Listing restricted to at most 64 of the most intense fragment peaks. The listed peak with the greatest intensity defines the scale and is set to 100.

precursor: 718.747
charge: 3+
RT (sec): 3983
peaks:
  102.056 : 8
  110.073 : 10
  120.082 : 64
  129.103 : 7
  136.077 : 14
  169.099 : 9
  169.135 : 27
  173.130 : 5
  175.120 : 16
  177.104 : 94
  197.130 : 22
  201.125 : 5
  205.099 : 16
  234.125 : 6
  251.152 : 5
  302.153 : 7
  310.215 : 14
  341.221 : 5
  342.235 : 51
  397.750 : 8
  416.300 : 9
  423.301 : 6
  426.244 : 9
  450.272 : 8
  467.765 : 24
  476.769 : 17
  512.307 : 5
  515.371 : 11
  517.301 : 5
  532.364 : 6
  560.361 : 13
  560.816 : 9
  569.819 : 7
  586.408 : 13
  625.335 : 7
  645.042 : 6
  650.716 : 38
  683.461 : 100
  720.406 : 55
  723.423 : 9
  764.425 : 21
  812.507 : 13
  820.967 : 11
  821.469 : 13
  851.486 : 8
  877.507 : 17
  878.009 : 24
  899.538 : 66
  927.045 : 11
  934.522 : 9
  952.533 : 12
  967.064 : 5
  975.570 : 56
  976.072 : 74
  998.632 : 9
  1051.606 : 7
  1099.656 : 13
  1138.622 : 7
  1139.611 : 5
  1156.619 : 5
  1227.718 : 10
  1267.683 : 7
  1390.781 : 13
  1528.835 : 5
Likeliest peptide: GFPVLLHYQTVSEPAVIKR
Reliability: near certain, 99%
Theoretical neutral mass: 2153.1997 Da
Cleavages seen: 16 of 18
Source protein: HBS1-like protein (HBS1L, Q9Y450)
Measured neutral mass: 2153.219 Da
Order taken from the database: G1-F2, I17-K18
What each peak is: 683.461 is y6, 177.104 is a2, 976.072 is y17²⁺ M+1, 899.538 is y8, 120.082 is immonium F, 975.570 is y17²⁺, 342.235 is y6²⁺, 650.716 is y17³⁺, 169.135 is internal PV-CO, 878.009 is y15²⁺ M+1, 197.130 is internal PV, 764.425 is y13²⁺, 877.507 is y15²⁺, 205.099 is b2, 175.120 is y1, 310.215 is internal PVL, 136.077 is immonium Y, 812.507 is y7, 1099.656 is y10, 560.361 is internal PVLLH, 586.408 is y5, 821.469 is y14²⁺ M+1, 1390.781 is y12, 927.045 is y16²⁺, 515.371 is y4, 820.967 is y14²⁺, 110.073 is immonium H, 1227.718 is y11, 416.300 is y3, 169.099 is internal PA, 723.423 is internal PVLLHY, 450.272 is y8²⁺, 397.750 is y7-H2O²⁺, 102.056 is immonium E, 302.153 is b3, 1138.622 is b10-H2O, 423.301 is internal PVLL, 201.125 is internal TV, 251.152 is internal LH, 967.064 is y17-NH3²⁺, 1156.619 is b10, 173.130 is internal TV-CO

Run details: Sample: Homo sapiens. Sample conditions: extract: whole proteome; method: triplex SILAC (light/medium/heavy), basic reversed-phase fractionation, Q Exactive; silac mix: light lenalidomide 1 uM, medium lenalidomide 10 uM, heavy DMSO; fraction: 02. The proteins had been digested by trypsin. Peptides were fragmented with HCD.